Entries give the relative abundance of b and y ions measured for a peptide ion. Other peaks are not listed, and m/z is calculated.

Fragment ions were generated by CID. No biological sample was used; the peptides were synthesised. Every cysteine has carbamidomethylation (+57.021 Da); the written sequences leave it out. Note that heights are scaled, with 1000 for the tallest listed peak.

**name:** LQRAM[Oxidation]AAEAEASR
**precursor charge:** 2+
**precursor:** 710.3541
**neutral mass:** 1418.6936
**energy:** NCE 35
| m/z (Th) | int | Annotation |
| --- | --- | --- |
| 533.2678 | 1000 | y(5) |
| 887.4404 | 787 | b(8) |
| 333.1881 | 577 | y(3) |
| 1087.5200 | 558 | b(10) |
| 958.4775 | 468 | b(9) |
| 804.3846 | 230 | y(8) |
| 1022.4572 | 219 | y(10) |
| 662.3104 | 195 | y(6) |
| 398.2510 | 186 | b(3) |
| 1245.5892 | 168 | b(12) |
| 733.3475 | 159 | y(7) |
| 1158.5571 | 102 | b(11) |
| 951.4200 | 101 | y(9) |
| 589.7828 | 97 | y(11)(2+) |
| 687.3607 | 91 | b(6) |
| 758.3978 | 82 | b(7) |
| 623.2982 | 81 | b(12)(2+) |
| 462.2307 | 63 | y(4) |
| 469.2881 | 58 | b(4) |
| 616.3235 | 52 | b(5) |
| 653.8121 | 51 | y(12)(2+) |
| 242.1499 | 38 | b(2) |
| 544.2637 | 36 | b(10)(2+) |
| 262.1510 | 30 | y(2) |
| 579.7822 | 27 | b(11)(2+) |
| 444.2238 | 23 | b(8)(2+) |
| 379.7025 | 22 | b(7)(2+) |
| 479.7424 | 19 | b(9)(2+) |
| 367.1774 | 6 | y(7)(2+) |
//

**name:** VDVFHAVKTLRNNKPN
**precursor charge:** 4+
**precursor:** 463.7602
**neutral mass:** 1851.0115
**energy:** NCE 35
| m/z (Th) | int | Annotation |
| --- | --- | --- |
| 584.9883 | 1000 | y(15)(3+) |
| 546.6460 | 903 | y(14)(3+) |
| 513.6232 | 228 | y(13)(3+) |
| 215.1026 | 54 | b(2) |
| 418.9141 | 41 | y(11)(3+) |
| 627.8675 | 40 | y(11)(2+) |
| 573.9933 | 29 | b(15)(3+) |
| 542.8147 | 21 | y(9)(2+) |
| 592.3489 | 20 | y(10)(2+) |
| 696.3969 | 18 | y(12)(2+) |
| 472.2514 | 12 | y(4) |
| 478.7672 | 12 | y(8)(2+) |
| 230.1135 | 10 | y(2) |
| 428.2434 | 9 | y(7)(2+) |
| 498.9440 | 9 | b(13)(3+) |
| 499.2769 | 9 | b(9)(2+) |
| 314.1711 | 9 | b(3) |
| 362.2122 | 5 | y(9)(3+) |
| 598.2984 | 4 | b(5) |
| 335.1714 | 4 | b(6)(2+) |
| 669.3355 | 4 | b(6) |
| 769.9312 | 3 | y(13)(2+) |
| 333.1870 | 3 | b(9)(3+) |
| 299.5045 | 3 | b(8)(3+) |
| 299.6528 | 3 | b(5)(2+) |
| 395.2350 | 3 | y(10)(3+) |
| 768.4039 | 3 | b(7) |
| 742.3954 | 2 | y(6) |
| 370.8817 | 2 | b(10)(3+) |
| 358.2085 | 1 | y(3) |
| 855.4796 | 1 | y(7) |
| 633.8695 | 1 | b(11)(2+) |
| 896.4988 | 1 | b(8) |
| 248.1367 | 1 | y(6)(3+) |
| 133.0608 | 1 | y(1) |
| 1084.6222 | 1 | y(9) |
//

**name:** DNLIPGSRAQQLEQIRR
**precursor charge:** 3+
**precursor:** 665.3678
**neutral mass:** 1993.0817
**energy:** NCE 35
| m/z (Th) | int | Annotation |
| --- | --- | --- |
| 769.9291 | 1000 | y(13)(2+) |
| 343.1612 | 223 | b(3) |
| 826.4712 | 219 | y(14)(2+) |
| 230.0771 | 206 | b(2) |
| 910.4923 | 198 | b(16)(2+) |
| 692.8920 | 134 | y(11)(2+) |
| 883.0132 | 60 | y(15)(2+) |
| 853.4526 | 48 | b(8) |
| 286.6850 | 40 | y(4)(2+) |
| 721.4028 | 39 | y(12)(2+) |
| 572.3627 | 31 | y(4) |
| 456.2453 | 26 | b(4) |
| 647.3491 | 19 | b(12)(2+) |
| 571.3254 | 15 | y(9)(2+) |
| 649.3760 | 15 | y(10)(2+) |
| 701.4053 | 14 | y(5) |
| 1422.7335 | 14 | b(13) |
| 814.4894 | 10 | y(6) |
| 590.8071 | 8 | b(11)(2+) |
| 535.8069 | 7 | y(8)(2+) |
| 775.8997 | 6 | b(14)(2+) |
| 924.4897 | 6 | b(9) |
| 444.3041 | 6 | y(3) |
| 697.3515 | 5 | b(7) |
| 832.4418 | 5 | b(15)(2+) |
| 331.2201 | 4 | y(2) |
| 1180.6069 | 4 | b(11) |
| 351.2063 | 4 | y(5)(2+) |
| 1052.5483 | 4 | b(10) |
| 526.7778 | 4 | b(10)(2+) |
| 1141.6437 | 4 | y(9) |
| 942.5479 | 4 | y(7) |
| 427.2299 | 4 | b(8)(2+) |
| 462.7485 | 3 | b(9)(2+) |
| 553.2980 | 3 | b(5) |
| 1293.6909 | 2 | b(12) |
| 1070.6066 | 2 | y(8) |
| 1550.7921 | 1 | b(14) |
| 1663.8762 | 1 | b(15) |
| 1384.7767 | 1 | y(11) |
| 1441.7982 | 1 | y(12) |
//

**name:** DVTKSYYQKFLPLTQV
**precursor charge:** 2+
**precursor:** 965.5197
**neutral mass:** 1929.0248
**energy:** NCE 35
| m/z (Th) | int | Annotation |
| --- | --- | --- |
| 1373.7100 | 1000 | b(11) |
| 557.2824 | 504 | b(9)(2+) |
| 557.3293 | 504 | y(5) |
| 906.9802 | 184 | b(15)(2+) |
| 1236.6987 | 121 | y(10) |
| 1486.7941 | 121 | y(12) |
| 670.4134 | 106 | y(6) |
| 1113.5575 | 104 | b(9) |
| 1260.6259 | 103 | b(10) |
| 945.5768 | 97 | y(8) |
| 1583.8468 | 91 | b(13) |
| 858.4720 | 86 | y(14)(2+) |
| 908.0062 | 66 | y(15)(2+) |
| 842.9509 | 63 | b(14)(2+) |
| 1399.7620 | 62 | y(11) |
| 1073.6354 | 58 | y(9) |
| 807.9481 | 56 | y(13)(2+) |
| 857.4039 | 49 | b(7) |
| 985.4625 | 45 | b(8) |
| 347.1925 | 44 | y(3) |
| 1684.8945 | 41 | b(14) |
| 792.4271 | 38 | b(13)(2+) |
| 694.3406 | 35 | b(6) |
| 735.8850 | 33 | b(12)(2+) |
| 700.3846 | 26 | y(11)(2+) |
| 817.4818 | 25 | y(7) |
| 531.2773 | 24 | b(5) |
| 1470.7627 | 21 | b(12) |
| 444.2453 | 12 | b(4) |
| 460.2766 | 10 | y(4) |
| 316.1503 | 10 | b(3) |
| 687.3586 | 6 | b(11)(2+) |
| 1614.8890 | 5 | y(13) |
| 630.8166 | 5 | b(10)(2+) |
| 1715.9366 | 3 | y(14) |
| 537.3213 | 3 | y(9)(2+) |
| 473.2920 | 1 | y(8)(2+) |
| 493.2349 | 1 | b(8)(2+) |
//

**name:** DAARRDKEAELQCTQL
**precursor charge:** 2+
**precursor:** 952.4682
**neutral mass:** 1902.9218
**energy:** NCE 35
| m/z (Th) | int | Annotation |
| --- | --- | --- |
| 894.9547 | 1000 | y(15)(2+) |
| 1219.5988 | 215 | y(10) |
| 886.9208 | 199 | b(15)(2+) |
| 813.4326 | 73 | b(7) |
| 685.3376 | 70 | b(6) |
| 1142.5549 | 49 | b(10) |
| 570.3107 | 48 | b(5) |
| 692.3524 | 34 | b(12)(2+) |
| 859.4362 | 31 | y(14)(2+) |
| 571.7811 | 29 | b(10)(2+) |
| 822.8915 | 29 | b(14)(2+) |
| 762.3815 | 24 | y(6) |
| 414.2096 | 22 | b(4) |
| 823.9176 | 22 | y(13)(2+) |
| 1334.6256 | 21 | y(11) |
| 1490.7268 | 18 | y(12) |
| 649.2974 | 17 | y(5) |
| 942.4752 | 16 | b(8) |
| 521.2388 | 16 | y(4) |
| 1013.5123 | 16 | b(9) |
| 772.3677 | 14 | b(13)(2+) |
| 962.4612 | 13 | y(8) |
| 891.4241 | 12 | y(7) |
| 1091.5038 | 11 | y(9) |
| 1255.6389 | 11 | b(11) |
| 628.3231 | 6 | b(11)(2+) |
| 1383.6975 | 4 | b(12) |
| 361.2082 | 3 | y(3) |
| 507.2598 | 2 | b(9)(2+) |
| 471.7412 | 1 | b(8)(2+) |
| 610.3030 | 1 | y(10)(2+) |
| 1543.7281 | 1 | b(13) |
| 1644.7759 | 1 | b(14) |
//

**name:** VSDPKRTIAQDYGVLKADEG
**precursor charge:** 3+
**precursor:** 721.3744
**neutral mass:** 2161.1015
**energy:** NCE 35
| m/z (Th) | int | Annotation |
| --- | --- | --- |
| 606.3226 | 1000 | b(11)(2+) |
| 930.9943 | 891 | y(17)(2+) |
| 683.3835 | 763 | b(6) |
| 822.4412 | 746 | b(15)(2+) |
| 788.4149 | 689 | y(8) |
| 951.4782 | 555 | y(9) |
| 765.8992 | 518 | b(14)(2+) |
| 632.3250 | 514 | y(6) |
| 687.8542 | 437 | b(12)(2+) |
| 979.5208 | 324 | b(18)(2+) |
| 886.4887 | 266 | b(16)(2+) |
| 519.2409 | 263 | y(5) |
| 988.5078 | 206 | y(18)(2+) |
| 922.0073 | 194 | b(17)(2+) |
| 548.8091 | 190 | b(10)(2+) |
| 1066.5051 | 160 | y(10) |
| 597.7855 | 153 | y(11)(2+) |
| 633.3041 | 148 | y(12)(2+) |
| 897.5153 | 143 | b(8) |
| 968.5524 | 133 | b(9) |
| 731.3934 | 101 | y(7) |
| 689.8461 | 101 | y(13)(2+) |
| 320.1089 | 80 | y(3) |
| 818.4205 | 72 | y(15)(2+) |
| 302.1347 | 71 | b(3) |
| 533.7562 | 69 | y(10)(2+) |
| 476.2427 | 59 | y(9)(2+) |
| 391.1460 | 59 | y(4) |
| 1096.6110 | 59 | b(10) |
| 1265.6008 | 58 | y(12) |
| 1044.0420 | 50 | b(19)(2+) |
| 527.2824 | 50 | b(5) |
| 882.4680 | 48 | y(16)(2+) |
| 484.7798 | 47 | b(9)(2+) |
| 784.4312 | 46 | b(7) |
| 740.3699 | 45 | y(14)(2+) |
| 1032.0238 | 44 | y(19)(2+) |
| 1211.6378 | 42 | b(11) |
| 1194.5637 | 42 | y(11) |
| 399.1874 | 39 | b(4) |
| 449.2613 | 37 | b(8)(2+) |
| 1374.7012 | 20 | b(12) |
| 342.1954 | 17 | b(6)(2+) |
| 260.1241 | 14 | y(5)(2+) |
| 366.2003 | 9 | y(7)(2+) |
| 264.1448 | 8 | b(5)(2+) |
| 1530.7911 | 7 | b(14) |
| 1378.6849 | 3 | y(13) |
| 1479.7325 | 3 | y(14) |
| 1643.8751 | 2 | b(15) |
| 1635.8336 | 1 | y(15) |
| 205.0819 | 1 | y(2) |
//

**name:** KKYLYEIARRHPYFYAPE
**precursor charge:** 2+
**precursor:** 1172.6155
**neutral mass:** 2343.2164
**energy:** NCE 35
| m/z (Th) | int | Annotation |
| --- | --- | --- |
| 1108.5680 | 1000 | y(17)(2+) |
| 1050.5625 | 263 | b(16)(2+) |
| 1099.0889 | 239 | b(17)(2+) |
| 1015.0439 | 224 | b(15)(2+) |
| 1321.7739 | 154 | b(10) |
| 1023.4570 | 149 | y(8) |
| 1458.8329 | 123 | b(11) |
| 1519.7805 | 118 | y(12) |
| 825.4505 | 96 | b(6) |
| 933.5123 | 95 | b(14)(2+) |
| 1179.5582 | 88 | y(9) |
| 962.9888 | 83 | y(15)(2+) |
| 760.3939 | 69 | y(12)(2+) |
| 1044.5205 | 68 | y(16)(2+) |
| 938.5346 | 63 | b(7) |
| 906.4468 | 62 | y(14)(2+) |
| 1009.5717 | 58 | b(8) |
| 859.9781 | 57 | b(13)(2+) |
| 824.9152 | 56 | y(13)(2+) |
| 886.3981 | 52 | y(7) |
| 1406.6964 | 39 | y(11) |
| 1165.6729 | 31 | b(9) |
| 1335.6593 | 28 | y(10) |
| 533.3446 | 27 | b(4) |
| 789.3454 | 26 | y(6) |
| 729.9200 | 23 | b(11)(2+) |
| 696.4079 | 18 | b(5) |
| 668.3333 | 17 | y(10)(2+) |
| 583.3400 | 14 | b(9)(2+) |
| 661.3906 | 12 | b(10)(2+) |
| 1924.9705 | 11 | y(15) |
| 626.2820 | 11 | y(5) |
| 420.2605 | 10 | b(3) |
| 590.2827 | 9 | y(9)(2+) |
| 1718.9490 | 8 | b(13) |
| 703.8518 | 8 | y(11)(2+) |
| 1811.8864 | 6 | y(14) |
| 1648.8230 | 4 | y(13) |
| 479.2137 | 4 | y(4) |
| 1555.8856 | 3 | b(12) |
//

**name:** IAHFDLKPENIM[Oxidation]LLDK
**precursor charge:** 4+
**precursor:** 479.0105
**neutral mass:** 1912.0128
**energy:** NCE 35
| m/z (Th) | int | Annotation |
| --- | --- | --- |
| 583.3036 | 1000 | b(10)(2+) |
| 639.8457 | 845 | b(11)(2+) |
| 374.7173 | 502 | y(6)(2+) |
| 375.2238 | 502 | y(3) |
| 488.3079 | 465 | y(4) |
| 635.3433 | 415 | y(5) |
| 584.2827 | 364 | b(5) |
| 713.3634 | 235 | b(12)(2+) |
| 600.6502 | 193 | y(15)(3+) |
| 318.1753 | 149 | y(5)(2+) |
| 769.9054 | 119 | b(13)(2+) |
| 443.9197 | 102 | y(11)(3+) |
| 426.8995 | 78 | b(11)(3+) |
| 262.1397 | 71 | y(2) |
| 544.7864 | 57 | y(9)(2+) |
| 389.2049 | 55 | b(10)(3+) |
| 697.3668 | 55 | b(6) |
| 513.6060 | 52 | b(13)(3+) |
| 576.9711 | 42 | y(14)(3+) |
| 244.6576 | 27 | y(4)(2+) |
| 551.3007 | 26 | b(14)(3+) |
| 665.3760 | 17 | y(11)(2+) |
| 531.2849 | 17 | y(13)(3+) |
| 322.1874 | 17 | b(3) |
| 748.4274 | 17 | y(6) |
| 526.2822 | 15 | b(9)(2+) |
| 147.1128 | 15 | y(1) |
| 469.2558 | 14 | b(4) |
| 589.6431 | 13 | b(15)(3+) |
| 608.8339 | 13 | y(10)(2+) |
| 292.6450 | 12 | b(5)(2+) |
| 796.4236 | 11 | y(13)(2+) |
| 722.8895 | 10 | y(12)(2+) |
| 826.4474 | 9 | b(14)(2+) |
| 825.4617 | 8 | b(7) |
| 431.7388 | 7 | y(7)(2+) |
| 185.1284 | 5 | b(2) |
| 406.2250 | 4 | y(10)(3+) |
| 349.1870 | 4 | b(6)(2+) |
| 188.1155 | 3 | y(3)(2+) |
| 922.5145 | 2 | b(8) |
| 351.1906 | 2 | b(9)(3+) |
| 496.2601 | 2 | y(8)(2+) |
| 1051.5571 | 1 | b(9) |
| 235.1315 | 1 | b(4)(2+) |
| 862.4703 | 1 | y(7) |
| 1165.6000 | 1 | b(10) |
| 1088.5657 | 1 | y(9) |
| 161.5973 | 1 | b(3)(2+) |
| 991.5129 | 1 | y(8) |
//

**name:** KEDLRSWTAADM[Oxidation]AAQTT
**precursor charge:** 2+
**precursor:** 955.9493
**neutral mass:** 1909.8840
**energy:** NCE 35
| m/z (Th) | int | Annotation |
| --- | --- | --- |
| 915.4683 | 1000 | b(7) |
| 845.8963 | 989 | b(15)(2+) |
| 1273.6172 | 984 | b(11) |
| 896.4202 | 848 | b(16)(2+) |
| 1538.7268 | 423 | y(14) |
| 1158.5902 | 402 | b(10) |
| 781.8670 | 365 | b(14)(2+) |
| 1087.5531 | 348 | b(9) |
| 373.1718 | 286 | b(3) |
| 1562.7268 | 223 | b(14) |
| 1016.5160 | 207 | b(8) |
| 638.2814 | 169 | y(6) |
| 746.3484 | 135 | b(13)(2+) |
| 895.3826 | 128 | y(9) |
| 1420.6526 | 120 | b(12) |
| 729.3890 | 113 | b(6) |
| 824.3455 | 102 | y(8) |
| 1491.6897 | 98 | b(13) |
| 996.4302 | 89 | y(10) |
| 642.3569 | 82 | b(5) |
| 710.8299 | 75 | b(12)(2+) |
| 1425.6427 | 70 | y(13) |
| 753.3083 | 66 | y(7) |
| 349.1718 | 51 | y(3) |
| 1653.7537 | 46 | y(15) |
| 637.3122 | 40 | b(11)(2+) |
| 769.8670 | 39 | y(14)(2+) |
| 1269.5416 | 36 | y(12) |
| 1182.5095 | 33 | y(11) |
| 713.3250 | 30 | y(13)(2+) |
| 579.7988 | 24 | b(10)(2+) |
| 827.3805 | 24 | y(15)(2+) |
| 1782.7963 | 23 | y(16) |
| 491.2460 | 18 | y(5) |
| 544.2802 | 9 | b(9)(2+) |
| 486.2558 | 8 | b(4) |
| 420.2089 | 3 | y(4) |
//